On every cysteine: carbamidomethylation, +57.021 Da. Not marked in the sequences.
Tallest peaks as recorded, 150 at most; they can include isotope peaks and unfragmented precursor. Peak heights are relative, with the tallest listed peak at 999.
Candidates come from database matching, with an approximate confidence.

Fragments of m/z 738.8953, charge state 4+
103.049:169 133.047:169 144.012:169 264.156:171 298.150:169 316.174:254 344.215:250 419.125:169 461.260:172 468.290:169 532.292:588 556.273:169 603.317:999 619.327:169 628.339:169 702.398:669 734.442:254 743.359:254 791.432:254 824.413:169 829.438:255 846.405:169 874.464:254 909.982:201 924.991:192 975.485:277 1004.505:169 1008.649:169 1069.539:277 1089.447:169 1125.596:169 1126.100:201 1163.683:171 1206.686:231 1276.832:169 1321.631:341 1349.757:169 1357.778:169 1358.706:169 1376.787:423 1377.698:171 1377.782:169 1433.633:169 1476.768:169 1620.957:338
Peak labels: 532.292 y6 | 603.317 y7 | 702.398 y8 | 975.485 y10 | 1376.787 b12 | 924.991 b16++ | 1069.539 b18++ | 1476.768 precursor++ | 468.290 TIRP internal | 1377.782 b12 13C
Putative peptide: DIMVTIRPHVLTPFVEECLVAAAGGTR
Assignment confidence: 0.90
Also possible: nothing close
PTMs: only the fixed ones
Chemical formula: C130H214N36O38S2
Theoretical neutral mass: 2951.5361 Da
Precursor mass error: +5.4 ppm
Bond coverage: 7 of 26
Protein match: Electrogenic aspartate/glutamate antiporter SLC25A13, mitochondrial (Slc25a13, Q9QXX4)
Position in protein: 185-211
Taxon: Mus musculus

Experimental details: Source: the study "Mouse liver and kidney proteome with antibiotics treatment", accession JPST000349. The sample was obtained from Mus musculus. Digestion of the proteins employed trypsin. The mass spectrometer used for acquisition was TripleTOF 5600.